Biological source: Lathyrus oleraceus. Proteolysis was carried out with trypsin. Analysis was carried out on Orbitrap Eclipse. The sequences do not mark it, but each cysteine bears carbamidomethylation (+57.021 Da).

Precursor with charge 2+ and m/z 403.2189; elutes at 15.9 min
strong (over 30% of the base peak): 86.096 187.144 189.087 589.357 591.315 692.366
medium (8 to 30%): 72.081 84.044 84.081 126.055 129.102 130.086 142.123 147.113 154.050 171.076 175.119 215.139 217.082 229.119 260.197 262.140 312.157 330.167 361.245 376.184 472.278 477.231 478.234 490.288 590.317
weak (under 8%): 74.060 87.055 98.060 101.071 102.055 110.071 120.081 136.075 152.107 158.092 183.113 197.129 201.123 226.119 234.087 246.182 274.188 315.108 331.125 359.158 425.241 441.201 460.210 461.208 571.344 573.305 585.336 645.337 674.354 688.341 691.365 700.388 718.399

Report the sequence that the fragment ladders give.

With m/z 403.2189 and charge 2+, the precursor has a neutral mass of 804.423 Da.

y series from the C-terminal end, starting value H2O + H+ (19.018):
y1 147.113: +128.095 = K
y2 260.197: +113.084 = L/I
y3 361.245: +101.048 = T
y4 490.288: +129.043 = E
y5 589.357: +99.069 = V
y6 718.399: +129.042 = E
Gap between the last y ion and the whole peptide (MH+): 87.03 = S

It matches SEVETLK, which is 804.423 Da by calculation. The steps do not tell L from I, so the letters chosen there are not shown by the ladders.

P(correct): 0.99
Matched peaks:
* 147.113 = y1
* 260.197 = y2
* 361.245 = y3
* 490.288 = y4
* 589.357 = y5
* 718.399 = y6
* 217.082 = b2
* 129.102 = y1-H2O
* 130.086 = y1-NH3
* 472.278 = y4-H2O
* 571.344 = y5-H2O
* 700.388 = y6-H2O
* 189.087 = a2
* 312.157 = internal-VET-H2O
* 330.167 = internal-VET
* 72.081 = immonium V
* 74.060 = immonium T
* 84.044 = immonium E-H2O
* 84.081 = immonium K-NH3
* 86.096 = immonium L/I
* 102.055 = immonium E
Looks chimeric with: ITITNDK/2 at m/z 402.73, with b2 215.139, y2 262.140, y3 376.184, y4 477.231, y5 590.317, y6 691.365